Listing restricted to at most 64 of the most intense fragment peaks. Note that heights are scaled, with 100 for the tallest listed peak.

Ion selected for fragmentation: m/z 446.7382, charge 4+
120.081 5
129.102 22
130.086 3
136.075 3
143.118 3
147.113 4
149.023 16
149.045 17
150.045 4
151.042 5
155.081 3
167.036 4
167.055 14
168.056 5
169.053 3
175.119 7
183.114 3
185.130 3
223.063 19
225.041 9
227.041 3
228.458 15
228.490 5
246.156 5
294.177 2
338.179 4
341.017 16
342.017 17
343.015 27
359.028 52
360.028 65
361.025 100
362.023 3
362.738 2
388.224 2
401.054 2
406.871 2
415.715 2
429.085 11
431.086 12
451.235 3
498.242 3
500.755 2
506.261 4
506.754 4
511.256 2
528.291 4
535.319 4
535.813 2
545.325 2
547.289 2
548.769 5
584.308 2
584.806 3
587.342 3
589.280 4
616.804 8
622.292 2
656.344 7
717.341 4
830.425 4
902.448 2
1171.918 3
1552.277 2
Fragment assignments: 136.075: Imm-Y, 175.119: y1, 338.179: y2, 415.715: y6++, 451.235: y7++, 506.754: y8-NH3++, 511.256: b5-NH3, 528.291: b5, 589.280: y4, 656.344: b6, 717.341: y5, 830.425: y6
Match: QRVSGQVQALQNHYR
Assignment confidence: 0.90
Modified residues: none
Matched intensity: 8%
Bonds covered: 8 of 14
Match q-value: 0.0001
Source protein: DNA-directed RNA polymerase, mitochondrial (POLRMT, O00411)
Residues: 517-531
Taxon: Homo sapiens
Precursor neutral mass: 1782.924 Da

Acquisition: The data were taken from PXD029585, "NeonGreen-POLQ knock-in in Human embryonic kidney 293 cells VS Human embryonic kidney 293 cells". Biological source: Homo sapiens. Conditions of this sample: strain: HEK-293T; material: nuclear extract; extract: mNeonGreen-Trap immunoprecipitation. Protein cleavage by trypsin. Acquired on Orbitrap Exploris 480 with HCD.